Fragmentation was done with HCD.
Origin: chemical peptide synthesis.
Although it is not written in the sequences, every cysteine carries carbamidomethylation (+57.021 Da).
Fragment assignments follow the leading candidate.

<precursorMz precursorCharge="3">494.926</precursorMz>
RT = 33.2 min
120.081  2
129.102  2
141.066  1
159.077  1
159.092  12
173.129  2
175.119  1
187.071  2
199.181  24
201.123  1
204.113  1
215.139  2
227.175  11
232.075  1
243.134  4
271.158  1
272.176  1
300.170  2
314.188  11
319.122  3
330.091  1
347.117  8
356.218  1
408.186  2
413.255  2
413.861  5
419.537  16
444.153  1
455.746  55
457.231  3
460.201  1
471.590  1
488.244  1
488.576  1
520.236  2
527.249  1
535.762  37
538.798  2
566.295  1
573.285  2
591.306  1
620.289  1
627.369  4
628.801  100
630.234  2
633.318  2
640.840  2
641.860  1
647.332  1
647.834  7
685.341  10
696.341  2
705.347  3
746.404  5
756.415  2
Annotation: 628.80 [y11^2+], 455.75 [y9^2+], 535.76 [y10^2+], 199.18 [a2], 419.54 [y11^3+], 159.09 [imm. W], 314.19 [y6^2+], 227.18 [b2], 685.34 [y12^2+], 347.12 [internal WC], 627.37 [y6], 457.23 [y12^3+], 319.12 [internal WC-CO], 413.26 [b3], 300.17 [internal LW], 187.07 [internal AD], 573.29 [b4], 527.25 [y10-NH3^2+], 620.29 [y11-NH3^2+], 159.08 [internal AD-CO], 460.20 [internal LWC], 444.15 [internal CPAD], 272.18 [internal LW-CO], 175.12 [y1]
Call: LLWCPADAPGRAR - secure, 99%
Modifications: only the fixed ones | Monoisotopic mass: 1481.7562 Da | Intensity explained: 82% | Neutral mass: 1481.756 Da